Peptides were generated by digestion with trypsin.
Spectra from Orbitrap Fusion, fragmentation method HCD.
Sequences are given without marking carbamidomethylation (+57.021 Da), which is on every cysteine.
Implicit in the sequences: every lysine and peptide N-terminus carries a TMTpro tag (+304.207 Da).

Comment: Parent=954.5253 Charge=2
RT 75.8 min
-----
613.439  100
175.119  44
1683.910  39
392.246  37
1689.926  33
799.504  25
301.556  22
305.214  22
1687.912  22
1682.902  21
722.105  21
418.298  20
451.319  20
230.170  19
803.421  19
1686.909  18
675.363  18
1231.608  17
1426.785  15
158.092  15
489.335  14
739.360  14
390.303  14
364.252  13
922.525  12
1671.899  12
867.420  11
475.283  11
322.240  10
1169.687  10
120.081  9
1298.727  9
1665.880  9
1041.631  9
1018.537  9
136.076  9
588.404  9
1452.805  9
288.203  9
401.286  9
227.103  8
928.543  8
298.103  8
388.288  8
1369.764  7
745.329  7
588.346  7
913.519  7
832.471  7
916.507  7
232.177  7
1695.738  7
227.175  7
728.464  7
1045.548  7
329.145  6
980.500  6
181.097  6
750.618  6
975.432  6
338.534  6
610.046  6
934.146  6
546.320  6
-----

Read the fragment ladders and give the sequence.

Converting the precursor at m/z 954.5253 (2+) to neutral mass gives 1907.036 Da.

y series from the C-terminal end, starting value H2O + H+ (19.018):
y1 175.119: +156.101 = R
y2 288.203: +113.084 = L/I
y3 401.286: +113.083 = L/I
y5 613.439: +212.153 = tentatively L/I + V, order unknown
y6 728.464: +115.025 = D
y7 799.504: +71.040 = A
y8 928.543: +129.039 = E
y9 1041.631: +113.088 = L/I
y10 1169.687: +128.056 = Q
y11 1298.727: +129.040 = E
y12 1369.764: +71.037 = A
Remainder from the last y ion to MH+: 538.28 = tentatively M(+15.99) + S, after taking off the terminal +304.21, order unknown

b series | from N-terminus | start H+ (1.007):
b1 392.246: +391.239 = S with the terminal +304.21
b(n) 739.360: +347.114 = residues not identified by this step
b(n) 867.420: +128.060 = Q
b(n) 980.500: +113.080 = L/I

Joining the ladders at b 392.246 and y 1369.764: 147.04 = M(+15.99)

Putting the steps together: SM[+15.9949]AEQLEAD{212.153}LLR. This is not a full sequence. Leu and Ile weigh the same, so both are written L.

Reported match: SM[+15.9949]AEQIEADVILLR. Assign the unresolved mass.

212.153: VI, 212.152 by calculation
Whole peptide: calculated 1907.036 Da, measured 1907.036.

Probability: 99%
Fragment assignments: 175.119 is y1+; 288.203 is y2+; 401.286 is y3+; 613.439 is y5+; 728.464 is y6+; 799.504 is y7+; 928.543 is y8+; 1041.631 is y9+; 1169.687 is y10+; 1298.727 is y11+; 1369.764 is y12+; 392.246 is b1+; 739.360 is b4+; 867.420 is b5+; 980.500 is b6+; 158.092 is y1-NH3+; 1452.805 is y13-CH4SO+; 475.283 is b2-CH4SO+; 546.320 is b3-CH4SO+; 675.363 is b4-CH4SO+; 803.421 is b5-CH4SO+; 916.507 is b6-CH4SO+; 1045.548 is b7-CH4SO+; 1231.608 is b9-CH4SO+; 364.252 is a1+; 922.525 is p-CH4SO++; 329.145 is AEQ internal; 305.214 is cleaved tag